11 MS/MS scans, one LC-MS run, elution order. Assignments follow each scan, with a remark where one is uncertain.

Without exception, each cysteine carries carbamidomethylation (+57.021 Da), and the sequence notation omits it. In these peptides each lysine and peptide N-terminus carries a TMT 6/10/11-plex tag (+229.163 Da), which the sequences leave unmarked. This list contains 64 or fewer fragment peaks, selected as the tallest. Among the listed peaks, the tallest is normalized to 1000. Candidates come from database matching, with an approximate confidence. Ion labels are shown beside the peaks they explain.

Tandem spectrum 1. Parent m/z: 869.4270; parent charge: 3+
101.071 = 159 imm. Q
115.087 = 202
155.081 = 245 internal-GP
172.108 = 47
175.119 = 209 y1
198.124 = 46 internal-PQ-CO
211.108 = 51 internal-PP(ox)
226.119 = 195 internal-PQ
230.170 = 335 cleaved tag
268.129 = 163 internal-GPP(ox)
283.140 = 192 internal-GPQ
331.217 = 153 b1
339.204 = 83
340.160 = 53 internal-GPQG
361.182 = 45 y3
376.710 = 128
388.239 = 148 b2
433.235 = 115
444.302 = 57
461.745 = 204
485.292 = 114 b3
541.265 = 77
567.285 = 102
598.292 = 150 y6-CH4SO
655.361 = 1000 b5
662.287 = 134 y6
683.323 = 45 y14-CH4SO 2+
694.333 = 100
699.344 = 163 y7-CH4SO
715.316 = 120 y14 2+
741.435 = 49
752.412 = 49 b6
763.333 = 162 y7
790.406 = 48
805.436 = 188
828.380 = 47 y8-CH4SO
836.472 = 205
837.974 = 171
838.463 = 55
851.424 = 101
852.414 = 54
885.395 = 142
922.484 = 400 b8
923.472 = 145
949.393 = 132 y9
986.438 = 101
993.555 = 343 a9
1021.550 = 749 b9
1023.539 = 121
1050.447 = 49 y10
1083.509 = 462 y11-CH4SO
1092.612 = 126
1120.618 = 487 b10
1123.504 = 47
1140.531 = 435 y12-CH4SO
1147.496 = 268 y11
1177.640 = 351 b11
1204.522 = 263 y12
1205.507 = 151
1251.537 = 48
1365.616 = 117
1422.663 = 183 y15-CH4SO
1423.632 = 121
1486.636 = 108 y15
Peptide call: TGPP(ox)GPP(ox)GVVGPQGPTGETGPM(ox)GER, 0.60 / TGPP(ox)GPP(ox)GVVGPQGPTGETGP(ox)MGER, 0.15
The site of the modification is ambiguous.
Neutral mass: 2605.259 Da

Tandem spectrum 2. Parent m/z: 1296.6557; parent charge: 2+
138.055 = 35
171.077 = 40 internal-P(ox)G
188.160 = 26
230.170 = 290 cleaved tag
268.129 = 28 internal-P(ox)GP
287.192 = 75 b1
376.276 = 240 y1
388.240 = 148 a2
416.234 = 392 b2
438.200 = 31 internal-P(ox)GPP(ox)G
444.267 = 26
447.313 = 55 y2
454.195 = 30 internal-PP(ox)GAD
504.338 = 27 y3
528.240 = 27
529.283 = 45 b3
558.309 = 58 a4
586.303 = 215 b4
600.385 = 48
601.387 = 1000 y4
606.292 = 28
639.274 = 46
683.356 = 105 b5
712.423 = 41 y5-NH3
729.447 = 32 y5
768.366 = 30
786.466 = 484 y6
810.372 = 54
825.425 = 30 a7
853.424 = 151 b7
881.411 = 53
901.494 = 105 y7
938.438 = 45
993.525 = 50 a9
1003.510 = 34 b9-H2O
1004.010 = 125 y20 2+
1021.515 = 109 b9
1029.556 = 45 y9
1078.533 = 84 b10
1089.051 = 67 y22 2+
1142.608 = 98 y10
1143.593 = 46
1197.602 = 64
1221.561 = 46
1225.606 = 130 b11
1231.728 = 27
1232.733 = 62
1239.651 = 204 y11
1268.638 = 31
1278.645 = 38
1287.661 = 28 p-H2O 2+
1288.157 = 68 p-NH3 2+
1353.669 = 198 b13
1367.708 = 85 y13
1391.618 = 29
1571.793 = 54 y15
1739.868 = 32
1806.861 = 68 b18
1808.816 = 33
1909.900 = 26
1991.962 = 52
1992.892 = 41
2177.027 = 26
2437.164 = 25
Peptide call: GEP(ox)GPP(ox)GPAGFAGPP(ox)GADGQPGAK, 0.75
Neutral mass: 2591.297 Da

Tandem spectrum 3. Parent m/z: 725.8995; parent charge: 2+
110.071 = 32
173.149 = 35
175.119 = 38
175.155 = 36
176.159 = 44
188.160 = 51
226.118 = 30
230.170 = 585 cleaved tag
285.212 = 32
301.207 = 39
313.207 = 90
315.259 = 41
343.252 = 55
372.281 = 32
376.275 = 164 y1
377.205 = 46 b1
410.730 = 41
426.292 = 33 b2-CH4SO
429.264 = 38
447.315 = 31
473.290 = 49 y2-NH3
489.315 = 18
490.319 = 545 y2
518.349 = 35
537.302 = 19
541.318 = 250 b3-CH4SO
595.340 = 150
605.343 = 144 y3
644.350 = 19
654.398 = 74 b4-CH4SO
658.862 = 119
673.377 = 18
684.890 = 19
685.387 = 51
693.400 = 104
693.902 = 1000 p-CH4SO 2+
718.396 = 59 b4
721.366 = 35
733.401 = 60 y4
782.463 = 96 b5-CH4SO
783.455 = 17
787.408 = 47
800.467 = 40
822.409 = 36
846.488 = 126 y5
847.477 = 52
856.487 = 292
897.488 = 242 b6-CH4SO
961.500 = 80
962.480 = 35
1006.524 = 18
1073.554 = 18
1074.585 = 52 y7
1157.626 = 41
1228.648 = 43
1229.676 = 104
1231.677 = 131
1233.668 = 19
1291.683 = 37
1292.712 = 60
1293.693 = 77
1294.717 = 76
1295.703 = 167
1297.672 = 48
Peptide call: M(ox)LDLQN(deam)NK, 0.99
Mods: oxidation on M1 and deamidation on N6
Molecular formula: C56[13C]8H109N13[15N]2O20S
Error: -4.0 ppm
Cleavages seen: 6 of 7
Neutral mass: 1449.784 Da
Stretches of unproven order: L2-D3

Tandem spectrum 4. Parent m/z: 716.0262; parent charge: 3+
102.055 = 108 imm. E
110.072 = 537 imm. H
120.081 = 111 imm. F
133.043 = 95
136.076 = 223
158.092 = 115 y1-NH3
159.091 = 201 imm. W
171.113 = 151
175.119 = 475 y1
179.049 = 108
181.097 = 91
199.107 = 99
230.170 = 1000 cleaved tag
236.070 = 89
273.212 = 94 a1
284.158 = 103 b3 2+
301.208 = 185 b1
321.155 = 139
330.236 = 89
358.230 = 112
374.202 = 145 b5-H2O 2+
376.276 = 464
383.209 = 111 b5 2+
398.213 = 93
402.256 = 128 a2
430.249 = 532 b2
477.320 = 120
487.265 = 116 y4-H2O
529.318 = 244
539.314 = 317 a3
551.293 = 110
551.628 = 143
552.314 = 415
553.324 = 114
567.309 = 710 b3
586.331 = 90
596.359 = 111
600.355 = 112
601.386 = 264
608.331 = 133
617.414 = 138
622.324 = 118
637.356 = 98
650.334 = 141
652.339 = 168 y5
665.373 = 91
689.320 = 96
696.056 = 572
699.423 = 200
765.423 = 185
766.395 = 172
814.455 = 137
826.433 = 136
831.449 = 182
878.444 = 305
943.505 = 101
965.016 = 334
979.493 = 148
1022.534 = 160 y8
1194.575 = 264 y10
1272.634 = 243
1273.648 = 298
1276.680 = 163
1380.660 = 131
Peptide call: AEHPTWGDEQLFQTTR at M+1, 0.99
Mods: only the fixed ones
Molecular formula: C92[13C]4H142N25[15N]O30
Cleavages seen: 8 of 15
Neutral mass: 2145.057 Da (M+1 peak)
Stretches of unproven order: P4-T5, G7-D8, E9-L11, F12-T15

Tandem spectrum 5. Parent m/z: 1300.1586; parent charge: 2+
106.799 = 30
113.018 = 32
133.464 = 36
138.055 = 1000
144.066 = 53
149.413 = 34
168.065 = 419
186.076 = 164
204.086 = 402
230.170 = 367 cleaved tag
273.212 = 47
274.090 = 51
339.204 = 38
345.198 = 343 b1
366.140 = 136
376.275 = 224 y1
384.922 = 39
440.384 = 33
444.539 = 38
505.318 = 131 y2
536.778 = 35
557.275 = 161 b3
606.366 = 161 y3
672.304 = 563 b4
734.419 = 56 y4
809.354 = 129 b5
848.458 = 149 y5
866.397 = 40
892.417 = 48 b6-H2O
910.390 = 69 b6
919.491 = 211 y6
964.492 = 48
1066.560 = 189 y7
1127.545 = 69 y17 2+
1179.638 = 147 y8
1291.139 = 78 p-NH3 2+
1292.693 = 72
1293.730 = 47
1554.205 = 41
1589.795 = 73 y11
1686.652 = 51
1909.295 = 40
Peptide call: DPDDHTVCHLLFANQTEK at M+1, 0.99
Mods: only the fixed ones
Molecular formula: C107[13C]8H178N28[15N]2O36S
Cleavages seen: 14 of 17
Neutral mass: 2598.303 Da (M+1 peak)
Stretches of unproven order: P2-D3, C8-L10

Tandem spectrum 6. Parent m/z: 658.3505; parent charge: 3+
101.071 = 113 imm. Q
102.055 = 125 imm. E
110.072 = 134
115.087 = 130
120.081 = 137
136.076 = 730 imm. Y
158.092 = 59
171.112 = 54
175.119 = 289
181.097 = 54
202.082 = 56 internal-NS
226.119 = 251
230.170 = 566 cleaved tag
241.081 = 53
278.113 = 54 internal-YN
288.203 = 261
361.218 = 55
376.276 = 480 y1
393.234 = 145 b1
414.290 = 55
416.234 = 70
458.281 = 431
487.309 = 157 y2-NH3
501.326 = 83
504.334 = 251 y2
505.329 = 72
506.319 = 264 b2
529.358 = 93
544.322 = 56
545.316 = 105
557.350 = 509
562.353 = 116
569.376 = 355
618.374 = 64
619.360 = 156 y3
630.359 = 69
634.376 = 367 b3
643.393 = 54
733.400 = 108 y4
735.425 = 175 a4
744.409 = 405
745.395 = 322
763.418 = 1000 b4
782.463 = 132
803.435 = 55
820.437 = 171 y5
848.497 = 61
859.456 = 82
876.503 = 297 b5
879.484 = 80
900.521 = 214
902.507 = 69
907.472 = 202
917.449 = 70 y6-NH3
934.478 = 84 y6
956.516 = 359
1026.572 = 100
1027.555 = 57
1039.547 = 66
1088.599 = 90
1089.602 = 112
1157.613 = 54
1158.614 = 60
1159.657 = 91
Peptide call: YLQEIYNSNN(deam)QK, 0.85 / YLQEIYNSN(deam)NQK, 0.15
The site of the modification is ambiguous.
Mods: deamidation on N10
Molecular formula: C82[13C]8H139N19[15N]2O28
Error: -0.5 ppm
Cleavages seen: 11 of 11
Neutral mass: 1972.030 Da
Stretches of unproven order: none

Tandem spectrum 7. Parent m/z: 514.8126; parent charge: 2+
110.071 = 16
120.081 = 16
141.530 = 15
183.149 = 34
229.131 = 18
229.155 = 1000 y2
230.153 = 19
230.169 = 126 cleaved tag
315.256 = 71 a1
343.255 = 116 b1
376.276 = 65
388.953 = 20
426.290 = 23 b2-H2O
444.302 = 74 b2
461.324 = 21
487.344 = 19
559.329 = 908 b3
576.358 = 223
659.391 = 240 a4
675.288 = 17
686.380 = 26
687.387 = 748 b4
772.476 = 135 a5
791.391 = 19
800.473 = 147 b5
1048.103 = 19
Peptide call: LTDQLPL, 0.95
Mods: only the fixed ones
Molecular formula: C44[13C]4H82N9[15N]O14
Error: -1.0 ppm
Cleavages seen: 5 of 6
Neutral mass: 1027.611 Da
Stretches of unproven order: P6-L7

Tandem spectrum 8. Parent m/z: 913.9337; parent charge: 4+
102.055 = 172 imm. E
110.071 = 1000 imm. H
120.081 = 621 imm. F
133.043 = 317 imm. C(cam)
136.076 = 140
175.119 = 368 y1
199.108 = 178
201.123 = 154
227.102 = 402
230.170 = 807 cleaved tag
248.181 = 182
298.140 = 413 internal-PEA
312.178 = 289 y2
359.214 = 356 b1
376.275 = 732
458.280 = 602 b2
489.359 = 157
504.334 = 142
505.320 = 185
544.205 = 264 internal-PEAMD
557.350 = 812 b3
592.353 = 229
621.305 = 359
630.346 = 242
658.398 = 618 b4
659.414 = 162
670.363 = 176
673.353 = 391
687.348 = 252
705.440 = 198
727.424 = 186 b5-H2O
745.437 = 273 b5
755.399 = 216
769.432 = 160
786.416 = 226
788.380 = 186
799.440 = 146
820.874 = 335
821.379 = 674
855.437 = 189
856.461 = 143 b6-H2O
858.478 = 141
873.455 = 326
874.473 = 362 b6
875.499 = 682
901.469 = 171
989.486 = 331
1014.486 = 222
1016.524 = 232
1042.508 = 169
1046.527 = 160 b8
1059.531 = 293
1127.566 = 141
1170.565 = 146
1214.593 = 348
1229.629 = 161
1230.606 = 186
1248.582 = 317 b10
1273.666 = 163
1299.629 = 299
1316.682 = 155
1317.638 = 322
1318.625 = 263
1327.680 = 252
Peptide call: EVVTSEDGSDCPEAMDLGTLSGIGTLDGFRHR at M+2, 0.90
Mods: only the fixed ones
Molecular formula: C149[13C]4H245N42[15N]O56S2
Cleavages seen: 10 of 31
Neutral mass: 3651.706 Da (M+2 peak)
Stretches of unproven order: D7-G8, S9-D10, C11-R30

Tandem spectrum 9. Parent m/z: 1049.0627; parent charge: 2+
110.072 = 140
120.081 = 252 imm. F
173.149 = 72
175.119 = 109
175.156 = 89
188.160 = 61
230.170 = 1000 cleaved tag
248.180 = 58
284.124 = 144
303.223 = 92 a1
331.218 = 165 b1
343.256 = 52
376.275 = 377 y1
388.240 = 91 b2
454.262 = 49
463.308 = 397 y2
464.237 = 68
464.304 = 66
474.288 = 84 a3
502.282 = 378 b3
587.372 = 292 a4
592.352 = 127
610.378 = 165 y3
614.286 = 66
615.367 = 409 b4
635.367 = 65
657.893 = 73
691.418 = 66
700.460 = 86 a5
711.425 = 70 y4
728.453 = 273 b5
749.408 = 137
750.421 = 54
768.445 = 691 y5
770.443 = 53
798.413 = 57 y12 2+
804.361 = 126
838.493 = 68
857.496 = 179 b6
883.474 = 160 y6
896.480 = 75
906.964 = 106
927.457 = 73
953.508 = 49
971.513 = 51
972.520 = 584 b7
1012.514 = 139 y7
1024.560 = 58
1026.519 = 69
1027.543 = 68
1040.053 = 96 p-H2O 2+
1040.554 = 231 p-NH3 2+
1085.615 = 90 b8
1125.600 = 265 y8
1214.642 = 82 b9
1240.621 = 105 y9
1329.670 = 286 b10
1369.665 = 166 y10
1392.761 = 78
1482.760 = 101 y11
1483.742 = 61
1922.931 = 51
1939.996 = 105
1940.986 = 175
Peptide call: TGNLIEDIEDGTFSK, 0.99
Mods: only the fixed ones
Molecular formula: C86[13C]8H151N19[15N]2O32
Error: +3.1 ppm
Cleavages seen: 14 of 14
Neutral mass: 2096.111 Da
Stretches of unproven order: none

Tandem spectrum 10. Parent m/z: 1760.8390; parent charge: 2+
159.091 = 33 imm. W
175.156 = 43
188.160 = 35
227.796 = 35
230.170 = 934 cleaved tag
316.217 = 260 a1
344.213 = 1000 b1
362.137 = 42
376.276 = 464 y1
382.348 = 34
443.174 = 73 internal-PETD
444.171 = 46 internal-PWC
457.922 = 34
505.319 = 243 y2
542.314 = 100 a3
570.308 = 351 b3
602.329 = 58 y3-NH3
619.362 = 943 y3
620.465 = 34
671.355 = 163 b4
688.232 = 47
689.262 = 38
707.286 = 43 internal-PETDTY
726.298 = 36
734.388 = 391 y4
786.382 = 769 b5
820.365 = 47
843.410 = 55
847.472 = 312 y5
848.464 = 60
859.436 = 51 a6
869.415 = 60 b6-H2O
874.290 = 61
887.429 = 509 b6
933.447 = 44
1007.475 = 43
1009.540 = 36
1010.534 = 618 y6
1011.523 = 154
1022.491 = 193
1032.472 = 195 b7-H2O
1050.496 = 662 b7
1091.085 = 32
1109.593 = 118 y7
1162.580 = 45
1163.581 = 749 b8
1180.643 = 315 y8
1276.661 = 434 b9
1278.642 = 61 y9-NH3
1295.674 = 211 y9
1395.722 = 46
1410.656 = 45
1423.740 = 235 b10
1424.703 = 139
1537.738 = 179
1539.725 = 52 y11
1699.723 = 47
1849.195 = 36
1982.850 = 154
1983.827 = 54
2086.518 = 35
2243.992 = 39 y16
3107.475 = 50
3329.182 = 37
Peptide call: NPETDTYILFNPWCEDDAVYLDNEK at M+1, 0.98
Mods: only the fixed ones
Molecular formula: C152[13C]8H233N33[15N]2O52S
Cleavages seen: 19 of 24
Neutral mass: 3519.663 Da (M+1 peak)
Stretches of unproven order: P2-E3, N11-C14, E15-D16

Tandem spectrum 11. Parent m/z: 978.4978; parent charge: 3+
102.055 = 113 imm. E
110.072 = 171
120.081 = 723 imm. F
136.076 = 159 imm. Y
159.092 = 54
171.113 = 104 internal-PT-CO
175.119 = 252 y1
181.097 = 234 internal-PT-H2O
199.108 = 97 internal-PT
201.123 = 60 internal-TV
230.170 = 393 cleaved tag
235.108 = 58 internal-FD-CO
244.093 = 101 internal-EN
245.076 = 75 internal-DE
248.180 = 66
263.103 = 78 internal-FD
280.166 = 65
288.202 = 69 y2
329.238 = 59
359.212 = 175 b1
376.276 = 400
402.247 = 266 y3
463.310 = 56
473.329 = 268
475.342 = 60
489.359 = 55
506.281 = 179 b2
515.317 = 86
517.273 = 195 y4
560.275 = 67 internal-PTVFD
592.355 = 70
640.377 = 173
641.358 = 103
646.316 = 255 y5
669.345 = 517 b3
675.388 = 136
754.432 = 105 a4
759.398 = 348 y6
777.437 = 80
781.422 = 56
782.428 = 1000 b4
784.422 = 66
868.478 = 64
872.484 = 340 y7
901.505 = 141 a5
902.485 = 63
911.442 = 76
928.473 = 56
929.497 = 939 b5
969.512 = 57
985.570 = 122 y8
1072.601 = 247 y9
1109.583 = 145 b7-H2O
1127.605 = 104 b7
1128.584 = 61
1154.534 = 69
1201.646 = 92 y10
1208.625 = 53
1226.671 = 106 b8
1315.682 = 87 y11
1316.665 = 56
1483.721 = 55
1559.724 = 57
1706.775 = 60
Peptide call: EFYLFPTVFDENESLLLEDNIR at M+1, 0.95
Mods: only the fixed ones
Molecular formula: C133[13C]4H203N28[15N]O42
Cleavages seen: 18 of 21
Neutral mass: 2932.472 Da (M+1 peak)
Stretches of unproven order: P6-T7, F9-E11

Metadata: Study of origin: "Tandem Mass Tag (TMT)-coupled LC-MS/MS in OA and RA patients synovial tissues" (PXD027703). This sample is of Homo sapiens origin. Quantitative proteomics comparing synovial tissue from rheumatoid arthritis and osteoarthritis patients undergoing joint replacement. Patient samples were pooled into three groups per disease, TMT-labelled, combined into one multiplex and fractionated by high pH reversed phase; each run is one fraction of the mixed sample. Recorded for this sample: run type: fraction series; material: synovial tissue; mixed groups: rheumatoid arthritis pools and osteoarthritis pools; extract: high pH reversed-phase peptide fraction. The digest was prepared with trypsin. Fragmentation was carried out by HCD, with Q Exactive as the instrument.